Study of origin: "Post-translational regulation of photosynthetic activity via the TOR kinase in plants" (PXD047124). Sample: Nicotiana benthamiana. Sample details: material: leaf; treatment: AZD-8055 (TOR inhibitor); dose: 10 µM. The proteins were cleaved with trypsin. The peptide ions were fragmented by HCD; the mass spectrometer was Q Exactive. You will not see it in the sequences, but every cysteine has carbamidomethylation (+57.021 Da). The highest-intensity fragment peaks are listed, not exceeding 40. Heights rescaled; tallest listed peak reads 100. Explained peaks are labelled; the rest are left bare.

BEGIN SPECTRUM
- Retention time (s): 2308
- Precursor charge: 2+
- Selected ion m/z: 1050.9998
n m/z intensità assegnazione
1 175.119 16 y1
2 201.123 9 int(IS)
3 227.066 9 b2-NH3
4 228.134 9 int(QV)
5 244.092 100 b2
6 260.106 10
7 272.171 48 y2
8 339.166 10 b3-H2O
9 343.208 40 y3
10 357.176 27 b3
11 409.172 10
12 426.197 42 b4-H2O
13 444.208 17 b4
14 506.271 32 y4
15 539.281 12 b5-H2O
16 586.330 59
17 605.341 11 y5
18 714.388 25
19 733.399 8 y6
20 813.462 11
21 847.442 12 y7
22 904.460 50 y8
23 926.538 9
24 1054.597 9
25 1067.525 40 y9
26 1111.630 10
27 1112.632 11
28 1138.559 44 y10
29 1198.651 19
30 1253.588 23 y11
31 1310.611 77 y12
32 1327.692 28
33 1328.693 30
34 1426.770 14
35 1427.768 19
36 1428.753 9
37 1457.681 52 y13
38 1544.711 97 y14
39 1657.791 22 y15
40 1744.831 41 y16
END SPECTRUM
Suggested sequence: DQISLSFGDAYGNQVYAPR
Confidence: confident, 99%
Molecular formula: C93H137N25O31
Explained intensity: 76%
Cleavages seen: 17 of 18
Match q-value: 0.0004
Order not shown by the fragments: D1-Q2